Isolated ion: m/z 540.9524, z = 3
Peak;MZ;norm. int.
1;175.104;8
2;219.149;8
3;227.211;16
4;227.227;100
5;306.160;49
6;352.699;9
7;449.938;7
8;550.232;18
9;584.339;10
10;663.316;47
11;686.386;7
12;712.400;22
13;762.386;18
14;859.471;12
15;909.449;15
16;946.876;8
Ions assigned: {"y2": 306.16, "y4": 550.23, "b5": 584.34, "y5": 663.32, "b6": 712.40, "y6": 762.39, "b7": 859.47, "y7": 909.45}
Leading candidate: KNDLLQFVLEDMR [0.99]
PTMs: none
Molecular formula: C71H117N19O22S
Share of listed intensity explained: 54%
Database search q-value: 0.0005
Order not shown by the fragments: K1-L5, E10-D11, M12-R13

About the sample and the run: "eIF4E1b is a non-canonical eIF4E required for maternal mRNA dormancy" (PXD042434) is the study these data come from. organism=Danio rerio. Anti-GFP agarose immunoprecipitation from oocyte or embryo lysates, on-bead tryptic digestion; nanoLC (PepMap C18, 120 min gradient) on Orbitrap Exploris 480 or Orbitrap Eclipse with FAIMS, data-dependent acquisition. Protease: trypsin. The spectra were recorded with HCD fragmentation.